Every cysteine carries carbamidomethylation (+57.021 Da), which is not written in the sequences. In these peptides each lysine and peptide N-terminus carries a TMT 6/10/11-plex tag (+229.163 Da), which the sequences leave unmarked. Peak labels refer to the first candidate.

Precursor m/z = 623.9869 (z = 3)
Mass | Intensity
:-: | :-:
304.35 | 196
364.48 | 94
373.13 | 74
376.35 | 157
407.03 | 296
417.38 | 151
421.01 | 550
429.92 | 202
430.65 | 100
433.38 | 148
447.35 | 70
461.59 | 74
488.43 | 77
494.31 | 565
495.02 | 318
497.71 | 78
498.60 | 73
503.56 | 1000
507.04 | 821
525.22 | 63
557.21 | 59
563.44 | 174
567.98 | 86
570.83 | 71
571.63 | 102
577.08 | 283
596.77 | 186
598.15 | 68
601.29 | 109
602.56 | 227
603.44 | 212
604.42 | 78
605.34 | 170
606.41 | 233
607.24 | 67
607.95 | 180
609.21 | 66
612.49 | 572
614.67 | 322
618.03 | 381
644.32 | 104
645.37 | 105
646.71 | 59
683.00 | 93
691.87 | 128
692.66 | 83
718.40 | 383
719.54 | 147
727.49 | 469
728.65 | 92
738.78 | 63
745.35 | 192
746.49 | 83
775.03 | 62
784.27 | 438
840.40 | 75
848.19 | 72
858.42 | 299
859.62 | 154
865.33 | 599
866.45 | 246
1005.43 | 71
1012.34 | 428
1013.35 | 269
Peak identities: 503.56 -> b7++; 507.04 -> y8++; 865.33 -> y7; 494.31 -> b7-H2O++; 727.49 -> b11++; 784.27 -> b12++; 1012.34 -> y8; 718.40 -> y6 or b11-H2O++; 618.03 -> p-H2O+++; 858.42 -> b6; 577.08 -> b8++; 1013.35 -> y8 13C; 866.45 -> y7 13C; 745.35 -> b5; 563.44 -> y9++; 433.38 -> y7++; 691.87 -> b10++; 644.32 -> b4; 683.00 -> b10-H2O++; 567.98 -> b8-H2O++; 746.49 -> b5 13C; 497.71 -> y8-H2O++; 840.40 -> b6-H2O; 1005.43 -> b7; 775.03 -> b12-H2O++
First choice: ALTETIM(ox)FDDAIER (0.99)
Elemental formula: C78[13C]4H133N18[15N]O28S
Precursor error: -0.2 ppm
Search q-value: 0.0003
Order not shown by the fragments: A1-E4, E13-R14

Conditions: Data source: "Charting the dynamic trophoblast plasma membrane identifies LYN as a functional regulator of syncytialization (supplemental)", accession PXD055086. Sampled organism(s): Homo sapiens. Recorded for this sample: extract: streptavidin enrichment of proximity-biotinylated plasma membrane proteins. The peptides come from proteins digested with trypsin. The spectra come from Orbitrap Fusion Lumos, and fragmentation was by CID. Fragments were measured at unit resolution, so match them within 0.5 m/z.